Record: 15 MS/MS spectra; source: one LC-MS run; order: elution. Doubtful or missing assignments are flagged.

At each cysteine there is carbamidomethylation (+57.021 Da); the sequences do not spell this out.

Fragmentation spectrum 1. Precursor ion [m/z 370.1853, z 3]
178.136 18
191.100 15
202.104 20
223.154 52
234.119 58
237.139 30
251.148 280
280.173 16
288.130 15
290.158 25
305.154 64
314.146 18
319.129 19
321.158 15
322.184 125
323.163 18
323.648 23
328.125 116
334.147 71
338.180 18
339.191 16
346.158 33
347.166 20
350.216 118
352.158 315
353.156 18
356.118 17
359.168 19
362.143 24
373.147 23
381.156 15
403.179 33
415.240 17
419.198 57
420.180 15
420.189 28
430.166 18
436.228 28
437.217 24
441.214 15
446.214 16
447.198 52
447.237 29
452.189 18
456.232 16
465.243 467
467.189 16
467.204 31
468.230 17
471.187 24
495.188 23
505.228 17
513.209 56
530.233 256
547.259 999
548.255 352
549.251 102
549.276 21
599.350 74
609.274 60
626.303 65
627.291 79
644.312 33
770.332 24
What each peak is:
| m/z | ion |
|---|---|
| 322.184 | y2 |
| 436.228 | y3 |
| 547.259 | y4 |
| 644.312 | y5 |
| 251.148 | b2 |
| 350.216 | b3 |
| 465.243 | b4 |
| 419.198 | y3-NH3 |
| 530.233 | y4-NH3 |
| 626.303 | y5-H2O |
| 627.291 | y5-NH3 |
| 314.146 | y5-NH3^2+ |
| 447.237 | b4-H2O |
| 223.154 | a2 |
| 352.158 | int. HVD |
| 373.147 | int. E[Dehydrated]NF |
Shortlist:
#1 LHVDPE[Dehydrated]NFR [0.90]
Chemical formula: C50H73N15O14 | Error: -10.9 ppm | Residues the ladder does not order: L1-H2, F8-R9

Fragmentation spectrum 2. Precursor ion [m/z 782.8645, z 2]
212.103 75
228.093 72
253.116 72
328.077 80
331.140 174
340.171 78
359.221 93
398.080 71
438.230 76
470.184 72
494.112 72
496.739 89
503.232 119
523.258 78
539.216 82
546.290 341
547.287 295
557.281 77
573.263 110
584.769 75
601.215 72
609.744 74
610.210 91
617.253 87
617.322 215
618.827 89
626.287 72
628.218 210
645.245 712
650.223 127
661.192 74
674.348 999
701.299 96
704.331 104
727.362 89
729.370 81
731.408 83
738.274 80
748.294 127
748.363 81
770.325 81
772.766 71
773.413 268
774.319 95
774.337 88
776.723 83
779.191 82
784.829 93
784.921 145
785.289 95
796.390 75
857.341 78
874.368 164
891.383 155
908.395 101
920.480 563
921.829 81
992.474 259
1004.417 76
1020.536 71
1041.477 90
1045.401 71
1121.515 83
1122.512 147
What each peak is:
| m/z | ion |
|---|---|
| 546.290 | y6 |
| 617.322 | y7 |
| 674.348 | y8 |
| 773.413 | y9 |
| 920.480 | y10 |
| 645.245 | b6 |
| 891.383 | b8 |
| 628.218 | b6-NH3 |
| 617.253 | a6 |
Shortlist:
#1 NSDDNVFVGAPTGSGK [0.90]
Chemical formula: C65H101N19O26 | Error: -1.3 ppm | Organism: Homo sapiens | Residues the ladder does not order: N1-V6, P11-K16

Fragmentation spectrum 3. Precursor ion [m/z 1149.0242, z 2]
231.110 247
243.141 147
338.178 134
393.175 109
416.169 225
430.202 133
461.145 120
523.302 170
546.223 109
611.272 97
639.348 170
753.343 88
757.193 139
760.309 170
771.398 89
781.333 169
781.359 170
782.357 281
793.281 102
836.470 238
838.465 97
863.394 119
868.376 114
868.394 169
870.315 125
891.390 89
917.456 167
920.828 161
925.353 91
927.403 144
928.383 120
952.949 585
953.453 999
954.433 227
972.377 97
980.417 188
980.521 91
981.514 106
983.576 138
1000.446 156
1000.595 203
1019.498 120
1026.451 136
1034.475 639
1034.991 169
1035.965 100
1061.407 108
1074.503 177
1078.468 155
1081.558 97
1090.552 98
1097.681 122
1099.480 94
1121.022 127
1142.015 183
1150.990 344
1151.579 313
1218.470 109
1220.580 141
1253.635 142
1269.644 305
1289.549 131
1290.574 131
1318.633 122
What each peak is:
| m/z | ion |
|---|---|
| 338.178 | y2 |
| 836.470 | y7 |
| 980.521 | y9 |
| 1081.558 | y10 |
| 1269.644 | y12 |
| 952.949 | y17^2+ |
| 1034.475 | y18^2+ |
| 393.175 | b3 |
| 781.359 | b6 |
| 868.376 | b7 |
| 953.453 | y17^2+ M+1 |
Shortlist:
#1 TQYPQYSCSTTGSSLNAIYR [0.90]
Chemical formula: C98H149N27O35S | Error: -4.0 ppm | Organism: Homo sapiens | Residues the ladder does not order: T1-Q2, P4-Y6, S9-T10, G12-S13, S14-I18, Y19-R20

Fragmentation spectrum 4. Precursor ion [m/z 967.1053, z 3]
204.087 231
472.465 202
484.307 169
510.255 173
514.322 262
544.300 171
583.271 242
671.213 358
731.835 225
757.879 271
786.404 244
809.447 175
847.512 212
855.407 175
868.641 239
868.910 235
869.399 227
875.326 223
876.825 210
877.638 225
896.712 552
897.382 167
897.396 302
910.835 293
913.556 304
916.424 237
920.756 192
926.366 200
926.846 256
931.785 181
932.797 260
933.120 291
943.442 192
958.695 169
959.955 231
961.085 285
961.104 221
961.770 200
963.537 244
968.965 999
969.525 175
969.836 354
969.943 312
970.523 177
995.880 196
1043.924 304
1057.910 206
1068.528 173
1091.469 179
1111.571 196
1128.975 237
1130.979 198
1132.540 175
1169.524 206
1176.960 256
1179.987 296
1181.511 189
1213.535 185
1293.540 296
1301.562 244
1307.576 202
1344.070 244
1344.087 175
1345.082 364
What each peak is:
| m/z | ion |
|---|---|
| 875.326 | y14^2+ |
| 1043.924 | y17^2+ |
| 1128.975 | y18^2+ |
| 1293.540 | y21^2+ |
| 1344.070 | y22^2+ |
| 868.910 | b14^2+ |
| 1132.540 | b19^2+ |
| 961.104 | precursor-H2O^3+ |
Shortlist:
#1 LVTDLTK[Acetyl]VHTECCHGDLLECADDR [0.30]
#2 other [0.70]

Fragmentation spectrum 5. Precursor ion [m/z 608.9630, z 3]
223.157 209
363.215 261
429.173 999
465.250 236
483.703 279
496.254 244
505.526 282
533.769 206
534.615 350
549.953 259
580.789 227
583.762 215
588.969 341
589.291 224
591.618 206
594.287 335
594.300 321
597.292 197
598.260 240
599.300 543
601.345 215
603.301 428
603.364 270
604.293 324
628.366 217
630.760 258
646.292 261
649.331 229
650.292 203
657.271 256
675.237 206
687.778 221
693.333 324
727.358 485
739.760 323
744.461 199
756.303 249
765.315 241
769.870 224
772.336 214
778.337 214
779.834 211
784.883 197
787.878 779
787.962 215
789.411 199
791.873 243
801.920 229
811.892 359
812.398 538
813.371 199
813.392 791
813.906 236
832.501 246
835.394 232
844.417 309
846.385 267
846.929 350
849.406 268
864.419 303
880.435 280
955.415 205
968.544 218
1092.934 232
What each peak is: none made
Shortlist: no confident match

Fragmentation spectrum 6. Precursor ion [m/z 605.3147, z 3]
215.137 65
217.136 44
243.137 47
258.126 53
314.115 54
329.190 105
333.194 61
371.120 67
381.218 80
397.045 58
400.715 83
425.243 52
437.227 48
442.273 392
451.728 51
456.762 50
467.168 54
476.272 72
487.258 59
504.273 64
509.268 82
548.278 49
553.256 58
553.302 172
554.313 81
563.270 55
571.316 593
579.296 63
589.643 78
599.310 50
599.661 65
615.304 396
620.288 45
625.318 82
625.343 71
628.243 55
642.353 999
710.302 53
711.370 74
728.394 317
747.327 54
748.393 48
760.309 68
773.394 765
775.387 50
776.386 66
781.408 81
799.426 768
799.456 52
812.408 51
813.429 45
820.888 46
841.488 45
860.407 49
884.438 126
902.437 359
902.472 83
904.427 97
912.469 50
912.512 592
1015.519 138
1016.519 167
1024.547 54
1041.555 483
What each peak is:
| m/z | ion |
|---|---|
| 329.190 | y3 |
| 442.273 | y4 |
| 571.316 | y5 |
| 642.353 | y6 |
| 773.394 | y7 |
| 902.437 | y8 |
| 451.728 | y8^2+ |
| 1015.519 | y9 |
| 615.304 | b5 |
| 728.394 | b6 |
| 799.426 | b7 |
| 912.512 | b8 |
| 456.762 | b8^2+ |
| 1041.555 | b9 |
| 425.243 | y4-NH3 |
| 553.302 | y5-H2O |
| 625.318 | y6-NH3 |
| 884.438 | y8-H2O |
| 711.370 | b6-NH3 |
| 781.408 | b7-H2O |
| 776.386 | b14-NH3^2+ |
| 599.310 | precursor-H2O^3+ |
| 1016.519 | y9 M+1 |
Shortlist:
#1 KTQEQLALEMAELT[Dehydrated]AR [0.85]
#2 other [0.15]
Chemical formula: C77H132N22O26S | Error: -10.0 ppm | Organism: Homo sapiens | Residues the ladder does not order: K1-Q5, T14-R16

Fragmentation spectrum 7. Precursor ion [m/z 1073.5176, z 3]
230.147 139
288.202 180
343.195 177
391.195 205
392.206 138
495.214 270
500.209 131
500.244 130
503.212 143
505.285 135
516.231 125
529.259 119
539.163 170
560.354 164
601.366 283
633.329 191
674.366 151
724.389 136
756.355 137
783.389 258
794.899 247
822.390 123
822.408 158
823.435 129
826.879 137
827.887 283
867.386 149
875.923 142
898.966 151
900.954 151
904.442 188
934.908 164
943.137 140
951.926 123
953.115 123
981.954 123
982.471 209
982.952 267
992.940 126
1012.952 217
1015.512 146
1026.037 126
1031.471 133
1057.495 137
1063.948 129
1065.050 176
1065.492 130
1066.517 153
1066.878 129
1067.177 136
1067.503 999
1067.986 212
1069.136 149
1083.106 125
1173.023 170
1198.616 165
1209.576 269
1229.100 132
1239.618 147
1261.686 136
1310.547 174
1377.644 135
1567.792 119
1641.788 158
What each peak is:
| m/z | ion |
|---|---|
| 288.202 | y2 |
| 601.366 | y5 |
| 783.389 | y14^2+ |
| 1310.547 | b11 |
| 826.879 | b14^2+ |
| 1012.952 | b17^2+ |
| 1067.177 | precursor-H2O^3+ |
| 1067.503 | precursor-NH3^3+ |
Shortlist:
#1 QYTVHGDCSYVLTKPCDSSAFTVLAELR as its M+1 isotope [0.40]
#2 other [0.60]

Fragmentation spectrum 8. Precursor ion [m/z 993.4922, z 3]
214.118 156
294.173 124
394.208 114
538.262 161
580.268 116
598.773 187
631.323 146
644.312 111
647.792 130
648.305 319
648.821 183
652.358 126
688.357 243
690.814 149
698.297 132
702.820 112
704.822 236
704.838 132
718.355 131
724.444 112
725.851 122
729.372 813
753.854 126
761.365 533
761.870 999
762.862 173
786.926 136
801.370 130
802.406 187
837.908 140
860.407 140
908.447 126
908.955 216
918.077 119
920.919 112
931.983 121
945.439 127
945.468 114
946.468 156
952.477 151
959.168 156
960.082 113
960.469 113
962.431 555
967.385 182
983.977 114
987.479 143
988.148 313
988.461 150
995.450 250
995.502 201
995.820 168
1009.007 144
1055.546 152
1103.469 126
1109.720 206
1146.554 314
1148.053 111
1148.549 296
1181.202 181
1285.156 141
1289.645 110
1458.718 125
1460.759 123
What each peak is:
| m/z | ion |
|---|---|
| 688.357 | y6 |
| 802.406 | y7 |
| 962.431 | y8 |
| 538.262 | y9^2+ |
| 1146.554 | y10 |
| 729.372 | y13^2+ |
| 644.312 | b6 |
| 945.439 | b9 |
| 704.822 | b13^2+ |
| 761.365 | b14^2+ |
| 860.407 | b16^2+ |
| 952.477 | b18^2+ |
| 1009.007 | b19^2+ |
| 801.370 | b15-NH3^2+ |
| 908.447 | b17-NH3^2+ |
| 987.479 | precursor-H2O^3+ |
| 908.955 | b17-NH3^2+ M+1 |
Shortlist:
#1 AD[Dehydrated]HQPLTEASYVNLPTIALCNTDSPLR [0.25]
#2 ADHQPLT[Dehydrated]EASYVNLPTIALCNTDSPLR [0.05]
#3 other [0.70]
These differ only in where the modification sits.

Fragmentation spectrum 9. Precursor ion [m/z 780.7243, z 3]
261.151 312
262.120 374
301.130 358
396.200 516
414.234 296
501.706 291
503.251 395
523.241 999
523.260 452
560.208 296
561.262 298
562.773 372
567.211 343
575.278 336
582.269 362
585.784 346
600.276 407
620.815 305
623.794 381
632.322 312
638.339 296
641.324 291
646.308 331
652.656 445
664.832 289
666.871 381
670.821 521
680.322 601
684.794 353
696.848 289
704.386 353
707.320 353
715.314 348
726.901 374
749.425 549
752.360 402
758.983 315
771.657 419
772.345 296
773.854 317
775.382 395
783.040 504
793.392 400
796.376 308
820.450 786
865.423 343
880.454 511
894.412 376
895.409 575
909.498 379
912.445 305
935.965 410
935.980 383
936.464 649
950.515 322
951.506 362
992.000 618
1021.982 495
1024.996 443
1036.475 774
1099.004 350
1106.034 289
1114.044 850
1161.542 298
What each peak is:
| m/z | ion |
|---|---|
| 261.151 | y2 |
| 523.260 | y4 |
| 749.425 | y6 |
| 820.450 | y7 |
| 935.965 | y16^2+ |
| 1114.044 | y19^2+ |
| 1036.475 | b9 |
| 575.278 | b10^2+ |
| 796.376 | b14^2+ |
| 582.269 | b5-NH3 |
| 752.360 | b13-NH3^2+ |
| 936.464 | y16^2+ M+1 |
Shortlist:
#1 IDQLEGDHQLIQ[Deamidated]EALIFDNK [0.65]
#2 other [0.35]

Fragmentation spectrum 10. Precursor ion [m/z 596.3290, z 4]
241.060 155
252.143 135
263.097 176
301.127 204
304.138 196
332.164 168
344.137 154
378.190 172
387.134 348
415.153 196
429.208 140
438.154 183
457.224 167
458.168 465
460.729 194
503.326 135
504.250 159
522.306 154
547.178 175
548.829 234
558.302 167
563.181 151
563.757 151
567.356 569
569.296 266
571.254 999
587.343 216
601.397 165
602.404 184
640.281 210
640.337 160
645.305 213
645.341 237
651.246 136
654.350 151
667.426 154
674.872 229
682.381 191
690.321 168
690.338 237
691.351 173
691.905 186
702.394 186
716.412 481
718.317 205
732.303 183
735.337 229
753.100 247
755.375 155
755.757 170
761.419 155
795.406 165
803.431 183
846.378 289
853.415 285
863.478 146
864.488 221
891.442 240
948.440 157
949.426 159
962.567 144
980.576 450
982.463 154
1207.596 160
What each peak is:
| m/z | ion |
|---|---|
| 601.397 | y5 |
| 716.412 | y6 |
| 863.478 | y7 |
| 962.567 | y8 |
| 691.351 | b8 |
| 654.350 | b14^2+ |
| 645.341 | b14-H2O^2+ |
Shortlist:
#1 GATGHPGIIPPHATLVFDVELLK [0.75]
#2 other [0.25]

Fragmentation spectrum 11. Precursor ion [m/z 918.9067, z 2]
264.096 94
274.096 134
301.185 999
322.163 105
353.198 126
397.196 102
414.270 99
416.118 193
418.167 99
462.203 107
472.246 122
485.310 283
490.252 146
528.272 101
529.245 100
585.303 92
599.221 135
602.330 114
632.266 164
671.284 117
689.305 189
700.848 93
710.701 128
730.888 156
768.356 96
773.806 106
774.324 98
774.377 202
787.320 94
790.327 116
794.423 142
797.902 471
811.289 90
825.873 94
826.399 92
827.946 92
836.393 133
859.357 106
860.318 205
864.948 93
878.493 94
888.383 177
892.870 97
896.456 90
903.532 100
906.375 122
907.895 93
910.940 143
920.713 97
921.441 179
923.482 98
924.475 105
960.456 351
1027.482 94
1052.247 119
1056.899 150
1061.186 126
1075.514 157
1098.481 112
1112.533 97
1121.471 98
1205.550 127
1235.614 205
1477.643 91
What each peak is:
| m/z | ion |
|---|---|
| 301.185 | y3 |
| 414.270 | y4 |
| 485.310 | y5 |
| 774.377 | y7 |
| 960.456 | y8 |
| 1205.550 | y10 |
| 632.266 | b6 |
| 529.245 | y9-NH3^2+ |
| 860.318 | b8-NH3 |
Shortlist:
#1 DGTMNLMNWECAIPGK [0.90]
Chemical formula: C77H121N21O25S3 | Error: -0.9 ppm | Organism: Homo sapiens | Residues the ladder does not order: D1-L6, M7-N8, E10-C11, P14-K16

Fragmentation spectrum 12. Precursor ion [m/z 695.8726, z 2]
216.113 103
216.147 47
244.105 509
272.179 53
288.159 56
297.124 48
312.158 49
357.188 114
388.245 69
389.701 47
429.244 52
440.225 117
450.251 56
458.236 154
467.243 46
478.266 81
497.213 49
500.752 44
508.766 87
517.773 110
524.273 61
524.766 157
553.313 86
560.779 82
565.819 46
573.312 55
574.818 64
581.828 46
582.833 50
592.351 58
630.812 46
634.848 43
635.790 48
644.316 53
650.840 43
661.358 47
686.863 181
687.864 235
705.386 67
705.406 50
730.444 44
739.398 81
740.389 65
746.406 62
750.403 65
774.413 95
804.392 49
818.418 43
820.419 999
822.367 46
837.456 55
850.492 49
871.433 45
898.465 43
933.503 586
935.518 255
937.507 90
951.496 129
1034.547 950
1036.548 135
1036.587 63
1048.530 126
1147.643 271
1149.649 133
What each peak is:
| m/z | ion |
|---|---|
| 478.266 | y4 |
| 705.406 | y6 |
| 820.419 | y7 |
| 933.503 | y8 |
| 1034.547 | y9 |
| 517.773 | y9^2+ |
| 1147.643 | y10 |
| 244.105 | b2 |
| 357.188 | b3 |
| 458.236 | b4 |
| 508.766 | y9-H2O^2+ |
| 440.225 | b4-H2O |
| 553.313 | b5-H2O |
| 216.113 | a2 |
| 686.863 | precursor-H2O^2+ |
Shortlist:
#1 GWLTIN[Deamidated]NISLMK [0.85]
#2 GWLTINN[Deamidated]ISLMK [0.10]
These differ only in where the modification sits.
Chemical formula: C63H103N15O18S | Error: -1.4 ppm | Organism: Homo sapiens | Residues the ladder does not order: G1-W2, N7-I8, S9-K12

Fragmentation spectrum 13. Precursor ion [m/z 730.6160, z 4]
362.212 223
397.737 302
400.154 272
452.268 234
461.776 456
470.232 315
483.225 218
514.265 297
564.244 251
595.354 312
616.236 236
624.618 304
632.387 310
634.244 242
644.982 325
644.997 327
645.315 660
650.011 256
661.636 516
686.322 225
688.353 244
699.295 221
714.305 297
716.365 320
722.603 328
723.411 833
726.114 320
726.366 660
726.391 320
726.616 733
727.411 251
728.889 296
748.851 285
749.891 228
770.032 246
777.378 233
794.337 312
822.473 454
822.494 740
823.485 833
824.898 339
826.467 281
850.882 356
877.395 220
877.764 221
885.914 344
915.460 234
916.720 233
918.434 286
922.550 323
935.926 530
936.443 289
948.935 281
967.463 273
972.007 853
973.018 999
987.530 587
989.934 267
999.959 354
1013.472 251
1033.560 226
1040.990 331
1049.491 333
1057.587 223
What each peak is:
| m/z | ion |
|---|---|
| 632.387 | y6 |
| 987.530 | y9 |
| 935.926 | y17^2+ |
| 999.959 | y18^2+ |
| 1049.491 | y19^2+ |
| 595.354 | b5 |
| 723.411 | b6 |
| 362.212 | b6^2+ |
| 822.473 | b7 |
| 1040.990 | y19-NH3^2+ |
| 452.268 | b8-H2O^2+ |
| 726.114 | precursor-H2O^4+ |
| 726.366 | precursor-NH3^4+ |
| 726.616 | precursor-NH3^4+ M+1 |
Shortlist:
#1 RPLIDQVVQTALSETQDPEEVSVTVK plus a calcium ion in place of two protons (+37.947 Da), site not determined [0.40]
#2 other [0.60]

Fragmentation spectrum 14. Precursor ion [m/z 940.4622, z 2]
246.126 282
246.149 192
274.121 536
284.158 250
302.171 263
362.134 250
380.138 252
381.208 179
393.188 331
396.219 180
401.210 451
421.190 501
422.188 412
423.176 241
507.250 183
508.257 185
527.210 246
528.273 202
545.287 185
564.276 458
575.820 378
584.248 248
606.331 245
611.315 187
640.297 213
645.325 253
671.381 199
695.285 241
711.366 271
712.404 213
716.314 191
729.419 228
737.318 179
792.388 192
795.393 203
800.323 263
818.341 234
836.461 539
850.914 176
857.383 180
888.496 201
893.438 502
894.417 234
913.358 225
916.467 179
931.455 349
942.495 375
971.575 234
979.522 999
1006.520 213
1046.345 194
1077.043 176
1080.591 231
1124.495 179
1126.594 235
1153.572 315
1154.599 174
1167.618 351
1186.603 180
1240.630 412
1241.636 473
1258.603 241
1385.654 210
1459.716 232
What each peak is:
| m/z | ion |
|---|---|
| 507.250 | y4 |
| 606.331 | y5 |
| 979.522 | y8 |
| 1126.594 | y9 |
| 1240.630 | y10 |
| 380.138 | b3 |
| 527.210 | b4 |
| 640.297 | b5 |
| 362.134 | b3-H2O |
| 737.318 | b6-NH3 |
| 931.455 | precursor-H2O^2+ |
| 1241.636 | y10 M+1 |
Shortlist:
#1 YSQ[Deamidated]FINFPIYVWSSK [0.95]
Chemical formula: C93H126N18O24 | Error: -5.0 ppm | Organism: Homo sapiens | Residues the ladder does not order: Y1-Q3, P8-Y10, W12-K15

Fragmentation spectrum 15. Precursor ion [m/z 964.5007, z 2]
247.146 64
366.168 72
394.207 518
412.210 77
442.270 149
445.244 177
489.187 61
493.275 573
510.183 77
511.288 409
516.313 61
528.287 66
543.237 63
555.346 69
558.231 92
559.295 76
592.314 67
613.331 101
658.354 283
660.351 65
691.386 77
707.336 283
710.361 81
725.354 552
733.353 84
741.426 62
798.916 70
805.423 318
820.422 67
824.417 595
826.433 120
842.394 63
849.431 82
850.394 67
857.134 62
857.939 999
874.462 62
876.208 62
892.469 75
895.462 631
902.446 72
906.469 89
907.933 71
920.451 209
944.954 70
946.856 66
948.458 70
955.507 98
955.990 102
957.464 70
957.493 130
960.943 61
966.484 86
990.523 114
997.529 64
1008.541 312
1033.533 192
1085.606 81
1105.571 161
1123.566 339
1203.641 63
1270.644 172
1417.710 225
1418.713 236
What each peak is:
| m/z | ion |
|---|---|
| 442.270 | y4 |
| 725.354 | y7 |
| 824.417 | y8 |
| 895.462 | y9 |
| 1008.541 | y10 |
| 1123.566 | y11 |
| 1270.644 | y12 |
| 1417.710 | y13 |
| 857.939 | y16^2+ |
| 511.288 | b5 |
| 658.354 | b6 |
| 805.423 | b7 |
| 920.451 | b8 |
| 1033.533 | b9 |
| 1203.641 | b11 |
| 707.336 | y7-H2O |
| 990.523 | y10-H2O |
| 1105.571 | y11-H2O |
| 849.431 | y16-NH3^2+ |
| 394.207 | b4-H2O |
| 493.275 | b5-H2O |
| 902.446 | b8-H2O |
| 955.507 | precursor-H2O^2+ |
| 955.990 | precursor-NH3^2+ |
| 247.146 | int. VF |
| 445.244 | int. PTVF |
| 592.314 | int. PTVFF |
| 1418.713 | y13 M+1 |
Shortlist:
#1 VNPTVFFDIAVD[Dehydrated]GEPLGR [0.50]
#2 VNPTVFFDIAVDGE[Dehydrated]PLGR [0.40]
These differ only in where the modification sits.
Organism: Homo sapiens

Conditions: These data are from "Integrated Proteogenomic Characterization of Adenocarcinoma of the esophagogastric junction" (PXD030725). The sample was taken from Homo sapiens. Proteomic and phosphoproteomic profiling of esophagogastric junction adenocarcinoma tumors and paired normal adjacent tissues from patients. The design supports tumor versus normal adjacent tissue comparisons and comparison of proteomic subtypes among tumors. Recorded for this sample: material: esophagogastric junction tissue. Proteins were subjected to digestion with trypsin. These spectra were measured on autoflex.